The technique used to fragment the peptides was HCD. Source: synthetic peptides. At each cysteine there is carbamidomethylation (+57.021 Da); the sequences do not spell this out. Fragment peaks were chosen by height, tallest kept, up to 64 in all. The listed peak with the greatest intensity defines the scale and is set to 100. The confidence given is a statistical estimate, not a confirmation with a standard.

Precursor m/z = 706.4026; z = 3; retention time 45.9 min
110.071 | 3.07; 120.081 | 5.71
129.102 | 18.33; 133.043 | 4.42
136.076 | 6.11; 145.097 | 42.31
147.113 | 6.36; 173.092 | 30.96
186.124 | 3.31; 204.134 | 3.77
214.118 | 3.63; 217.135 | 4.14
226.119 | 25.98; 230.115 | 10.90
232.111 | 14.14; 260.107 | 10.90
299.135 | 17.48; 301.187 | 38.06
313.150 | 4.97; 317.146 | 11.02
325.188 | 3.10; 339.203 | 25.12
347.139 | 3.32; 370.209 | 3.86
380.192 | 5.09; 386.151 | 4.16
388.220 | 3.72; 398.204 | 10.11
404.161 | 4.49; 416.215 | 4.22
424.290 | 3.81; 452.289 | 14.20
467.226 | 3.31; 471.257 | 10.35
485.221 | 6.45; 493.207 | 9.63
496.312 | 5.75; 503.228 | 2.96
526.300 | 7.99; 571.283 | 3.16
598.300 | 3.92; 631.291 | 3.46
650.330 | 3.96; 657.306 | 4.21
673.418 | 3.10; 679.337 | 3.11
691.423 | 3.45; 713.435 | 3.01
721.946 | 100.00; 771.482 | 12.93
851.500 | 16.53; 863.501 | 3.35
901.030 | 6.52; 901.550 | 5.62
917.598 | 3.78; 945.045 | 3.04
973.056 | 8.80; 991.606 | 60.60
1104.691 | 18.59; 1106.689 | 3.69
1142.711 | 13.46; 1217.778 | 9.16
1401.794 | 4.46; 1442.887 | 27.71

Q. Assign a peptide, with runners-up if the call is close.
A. TAGSVCVPQIIPLRVPQPGK
Certainty: almost certain, 99%

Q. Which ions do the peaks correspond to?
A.
mz,ion
129.102,y1-H2O
133.043,Imm-C(cam)
145.097,a2
147.113,y1
173.092,b2
186.124,y2-H2O
204.134,y2
226.119,int(PQ)
230.115,b3
232.111,int(VC-CO)
260.107,int(VC)
299.135,b4-H2O
301.187,y3
317.146,b4
325.188,int(VPQ)
339.203,int(PQI)
347.139,int(SVC)
380.192,int(PQPG)
388.220,a5
398.204,b5-H2O
404.161,int(GSVC)
416.215,b5
452.289,int(PQII)
485.221,int(CVPQ)
496.312,y9(2+)
526.300,y5
657.306,b7-H2O
673.418,y12(2+)
691.423,int(PLRVPQ)
713.435,y13-NH3(2+)
721.946,y13(2+)
771.482,y14(2+)
851.500,y15(2+)
901.030,y16(2+)
973.056,y18(2+)
991.606,y9
1104.691,y10
1217.778,y11
1442.887,y13

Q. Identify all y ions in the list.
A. y1, y2, y3, y5, y9, y10, y11, y12, y13, y14, y15, y16 and y18.